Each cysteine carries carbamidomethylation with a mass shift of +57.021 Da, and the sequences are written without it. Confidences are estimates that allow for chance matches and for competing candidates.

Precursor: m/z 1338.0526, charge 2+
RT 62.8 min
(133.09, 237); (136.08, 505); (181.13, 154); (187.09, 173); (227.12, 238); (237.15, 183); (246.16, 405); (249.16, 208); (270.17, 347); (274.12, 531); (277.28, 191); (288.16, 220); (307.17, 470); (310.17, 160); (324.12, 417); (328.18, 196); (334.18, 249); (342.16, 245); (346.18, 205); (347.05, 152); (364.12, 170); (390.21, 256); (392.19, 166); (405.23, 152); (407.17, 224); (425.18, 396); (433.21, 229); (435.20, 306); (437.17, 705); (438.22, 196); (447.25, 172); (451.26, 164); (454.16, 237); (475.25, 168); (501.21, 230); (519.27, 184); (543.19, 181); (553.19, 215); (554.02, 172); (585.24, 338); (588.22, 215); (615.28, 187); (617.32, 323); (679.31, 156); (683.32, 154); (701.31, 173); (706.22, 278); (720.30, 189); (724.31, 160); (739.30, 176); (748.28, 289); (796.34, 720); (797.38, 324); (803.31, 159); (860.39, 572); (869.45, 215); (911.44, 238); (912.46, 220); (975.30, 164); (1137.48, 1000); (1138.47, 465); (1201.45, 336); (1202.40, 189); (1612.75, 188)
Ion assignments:
- y2 +CK, 307.17
- y3 +M[+15.9949], 454.16
- y4 +Y, 617.32
- y6 +GE, 803.31
- y7 +G, 860.39
- y8 +D, 975.30
- y10 +PE, 1201.45
- b2 +GE, 187.09
- b3 +T, 288.16
- b4 +Y, 451.26
- b6 +CL, 724.31
- y3-NH3, 437.17
- b3-H2O, 270.17
- b4-H2O, 433.21
- b6-H2O, 706.22
- b7-H2O, 869.45
- imm Y, 136.08
- y3-NH3 M+1, 438.22
- y10 M+1, 1202.40
Matches:
#1 GETYCLYLPETFPEDGGEYM[+15.9949]CK, probability 99%
Monoisotopic mass: 2674.0913 Da; Bond coverage: 11 of 21; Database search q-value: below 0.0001; From protein: Nexilin (Nexn, Q7TPW1); Organism: Mus musculus

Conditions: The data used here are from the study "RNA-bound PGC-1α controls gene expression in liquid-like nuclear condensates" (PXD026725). Organism: Mus musculus. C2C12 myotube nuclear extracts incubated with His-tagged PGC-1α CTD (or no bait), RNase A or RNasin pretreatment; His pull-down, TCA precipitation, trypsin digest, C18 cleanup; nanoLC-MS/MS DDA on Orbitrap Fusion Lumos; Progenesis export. The enzyme used for digestion was trypsin. Fragment m/z values are accurate only to about 0.5.